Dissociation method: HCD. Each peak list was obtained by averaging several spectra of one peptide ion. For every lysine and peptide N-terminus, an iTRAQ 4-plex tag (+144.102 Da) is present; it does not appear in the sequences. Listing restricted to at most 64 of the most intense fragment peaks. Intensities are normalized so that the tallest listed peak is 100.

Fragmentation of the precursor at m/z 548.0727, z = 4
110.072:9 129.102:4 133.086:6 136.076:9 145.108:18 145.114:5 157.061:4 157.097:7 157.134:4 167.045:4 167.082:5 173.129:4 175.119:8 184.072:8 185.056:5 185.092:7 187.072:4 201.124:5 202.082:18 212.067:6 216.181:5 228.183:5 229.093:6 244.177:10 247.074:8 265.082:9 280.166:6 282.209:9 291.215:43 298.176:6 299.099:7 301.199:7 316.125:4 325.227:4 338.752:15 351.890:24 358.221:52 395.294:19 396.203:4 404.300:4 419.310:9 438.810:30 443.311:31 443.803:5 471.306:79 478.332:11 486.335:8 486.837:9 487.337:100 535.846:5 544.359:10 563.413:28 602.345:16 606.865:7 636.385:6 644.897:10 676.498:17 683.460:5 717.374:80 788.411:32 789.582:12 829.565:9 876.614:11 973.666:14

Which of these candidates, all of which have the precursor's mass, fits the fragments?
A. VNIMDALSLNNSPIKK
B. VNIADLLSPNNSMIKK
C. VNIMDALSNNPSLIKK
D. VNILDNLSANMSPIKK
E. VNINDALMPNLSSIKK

It is C, VNIMDALSNNPSLIKK. Count of matched b and y ions: 12 for A, 8 for B, 20 for C, 8 for D and 8 for E.

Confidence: 99%
Matched peaks:
145.108 cleaved tag
157.097 internal-PS-CO
167.082 internal-PS-H2O
173.129 internal-LS-CO
184.072 internal-SN-H2O
185.092 internal-PS
187.072 internal-DA
201.124 internal-LS
202.082 internal-SN
216.181 a1
229.093 internal-NN
244.177 b1
247.074 internal-MD
280.166 internal-PSL-H2O
282.209 y2++
291.215 y1
298.176 internal-PSL
316.125 internal-SNN
325.227 y6+++
338.752 y3++
358.221 b2
395.294 y4++
438.810 y5++
443.311 a3
471.306 b3
478.332 y6-H2O++
487.337 y6++
535.846 y7-NH3++
544.359 y7++
563.413 y2
602.345 b4
636.385 y9-NH3++
644.897 y9++
676.498 y3
683.460 internal-PSLIK
717.374 b5
788.411 b6
789.582 y4
876.614 y5
973.666 y6